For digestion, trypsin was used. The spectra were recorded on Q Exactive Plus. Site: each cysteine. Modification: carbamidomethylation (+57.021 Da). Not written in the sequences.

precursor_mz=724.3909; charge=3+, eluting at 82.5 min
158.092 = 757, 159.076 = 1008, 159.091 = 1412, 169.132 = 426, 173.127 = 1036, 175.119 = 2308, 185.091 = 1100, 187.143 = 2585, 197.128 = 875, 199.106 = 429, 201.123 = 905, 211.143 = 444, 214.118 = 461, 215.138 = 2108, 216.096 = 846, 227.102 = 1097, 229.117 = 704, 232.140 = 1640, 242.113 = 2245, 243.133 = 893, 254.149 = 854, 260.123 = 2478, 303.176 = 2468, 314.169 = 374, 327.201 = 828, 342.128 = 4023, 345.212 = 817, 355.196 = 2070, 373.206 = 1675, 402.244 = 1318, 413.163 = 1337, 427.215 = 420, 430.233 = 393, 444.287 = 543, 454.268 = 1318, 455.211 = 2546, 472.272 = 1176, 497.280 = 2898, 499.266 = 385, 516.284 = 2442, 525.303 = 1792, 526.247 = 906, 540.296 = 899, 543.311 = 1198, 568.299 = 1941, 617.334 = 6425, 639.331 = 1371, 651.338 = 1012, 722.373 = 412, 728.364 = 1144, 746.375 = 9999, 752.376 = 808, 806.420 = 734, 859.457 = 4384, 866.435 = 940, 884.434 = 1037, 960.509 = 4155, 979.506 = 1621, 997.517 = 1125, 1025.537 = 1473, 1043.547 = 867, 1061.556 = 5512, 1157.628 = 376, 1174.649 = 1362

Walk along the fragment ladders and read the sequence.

The precursor, m/z 724.3909 with charge state 3+, has neutral mass 2170.151 Da.

y series read C-terminus first; origin at water plus a proton (19.018):
y1 175.119: +156.101 = R
y2 232.140: +57.021 = G
y3 303.176: +71.036 = A
y4 402.244: +99.068 = V
y5 516.284: +114.040 = N
y6 617.334: +101.050 = T
y7 746.375: +129.041 = E
y8 859.457: +113.082 = L/I
y9 960.509: +101.052 = T
y10 1061.556: +101.047 = T
y11 1174.649: +113.093 = L/I
From the end of the y ladder to the whole peptide (MH+): 996.51 = unidentified residues

b ladder (N-terminus first), start = proton (1.007):
b2 159.076: +158.069 = a gap that may be A + S, or G + T (this step gives no order)
b3 260.123: +101.047 = T
b4 373.206: +113.083 = L/I
b5 472.272: +99.066 = V
b6 543.311: +71.039 = A
b ion 884.434: +341.123 = unidentified residues
b ion 997.517: +113.083 = L/I

What the steps support is [gap 158.069]TLVA[gap 341.123]LLTTLETNVAGR; they leave the rest open. L = Leu or Ile.

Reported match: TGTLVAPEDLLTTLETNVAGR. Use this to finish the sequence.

158.069 Da is TG, whose residues add up to 158.069.
341.123 Da is PED, whose residues add up to 341.122.
Peptide mass: 2170.148 Da (calculated).

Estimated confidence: 99%
Ion assignments: 175.12 y1; 232.14 y2; 303.18 y3; 402.24 y4; 516.28 y5; 617.33 y6; 746.38 y7; 859.46 y8; 430.23 y8++; 960.51 y9; 1061.56 y10; 1174.65 y11; 159.08 b2; 260.12 b3; 373.21 b4; 472.27 b5; 543.31 b6; 884.43 b9; 997.52 b10; 158.09 y1-NH3; 499.27 y5-NH3; 728.36 y7-H2O; 1043.55 y10-H2O; 806.42 y15-NH3++; 242.11 b3-H2O; 355.20 b4-H2O; 454.27 b5-H2O; 525.30 b6-H2O; 979.51 b10-H2O; 345.21 a4; 187.14 int TL-CO; 197.13 int TL-H2O; 199.11 int PE-CO; 201.12 int DL-CO; 214.12 int NV; 215.14 int TL; 216.10 int TN; 227.10 int PE; 229.12 int DL; 243.13 int LE; 342.13 int PED; 413.16 int APED; 455.21 int PEDL; 568.30 int PEDLL